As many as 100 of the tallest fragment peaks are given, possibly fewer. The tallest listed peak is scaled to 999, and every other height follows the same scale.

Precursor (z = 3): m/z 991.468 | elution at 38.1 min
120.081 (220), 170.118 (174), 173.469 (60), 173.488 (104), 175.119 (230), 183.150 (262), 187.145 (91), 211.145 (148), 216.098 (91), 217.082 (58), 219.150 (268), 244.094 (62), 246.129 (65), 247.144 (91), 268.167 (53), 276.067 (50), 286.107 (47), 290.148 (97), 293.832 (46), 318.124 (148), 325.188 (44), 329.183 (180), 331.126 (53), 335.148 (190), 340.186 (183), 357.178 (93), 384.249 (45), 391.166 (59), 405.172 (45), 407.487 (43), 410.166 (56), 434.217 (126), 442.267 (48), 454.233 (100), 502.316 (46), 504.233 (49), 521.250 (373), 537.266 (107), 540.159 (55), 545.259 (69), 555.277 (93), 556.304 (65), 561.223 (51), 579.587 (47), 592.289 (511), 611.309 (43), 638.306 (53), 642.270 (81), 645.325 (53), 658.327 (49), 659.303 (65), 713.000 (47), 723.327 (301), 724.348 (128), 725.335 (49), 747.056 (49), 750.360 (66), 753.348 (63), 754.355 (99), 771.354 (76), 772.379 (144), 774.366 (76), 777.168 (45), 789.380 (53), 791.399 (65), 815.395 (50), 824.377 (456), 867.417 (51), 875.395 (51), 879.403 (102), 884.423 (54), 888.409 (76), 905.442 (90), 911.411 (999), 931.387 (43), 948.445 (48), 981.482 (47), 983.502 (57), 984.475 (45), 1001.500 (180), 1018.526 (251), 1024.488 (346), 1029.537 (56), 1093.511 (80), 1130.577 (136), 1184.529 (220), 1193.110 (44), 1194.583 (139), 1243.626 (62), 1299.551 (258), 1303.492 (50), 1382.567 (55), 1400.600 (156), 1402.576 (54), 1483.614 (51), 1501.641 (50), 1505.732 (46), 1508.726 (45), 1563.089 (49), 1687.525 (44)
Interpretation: FVSENK[hydroxyisobutyryl]NLPIENTTDC[Carbamidomethyl]LSTMASVC[Carbamidomethyl]R 90%
Modifications: hydroxyisobutyrylation on K6, carbamidomethylation on C16 and carbamidomethylation on C24
Theoretical neutral mass: 2971.3725 Da
Protein: CYFIP-related Rac1 interactor B (Cyrib, Q921M7)
Interpreted peaks: 120.081 imm(F); 175.119 y(1); 183.150 LP-CO internal; 211.145 LP internal; 216.098 NT internal; 217.082 SE internal; 219.150 a(2); 244.094 EN internal; 247.144 b(2); 276.067 DC[Carbamidomethyl] internal; 318.124 y(2)-NH3; 325.188 NLP internal; 329.183 NK[hydroxyisobutyryl] internal; 331.126 SEN internal; 335.148 y(2); 340.186 PIE internal; 357.178 IEN internal; 391.166 STMA internal; 434.217 y(3); 442.267 K[hydroxyisobutyryl]NL internal; 454.233 PIEN internal; 504.233 y(4)-NH3; 521.250 y(4); 545.259 SENK[hydroxyisobutyryl] internal; 555.277 PIENT internal; 592.289 y(5); 723.327 y(6); 774.366 b(6)-NH3; 791.399 b(6); 824.377 y(7); 888.409 b(7)-NH3; 905.442 b(7); 911.411 y(8); 1001.500 b(8)-NH3; 1018.526 b(8); 1024.488 y(9); 1184.529 y(10); 1299.551 y(11); 1382.567 y(12)-H2O; 1400.600 y(12); 1483.614 y(13)-H2O; 1501.641 y(13)

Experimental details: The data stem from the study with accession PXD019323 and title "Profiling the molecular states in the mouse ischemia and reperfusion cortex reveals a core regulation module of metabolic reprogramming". The sample was taken from Mus musculus. The digest was prepared with trypsin. The mass spectrometer used was Q Exactive Plus, with HCD as the fragmentation method.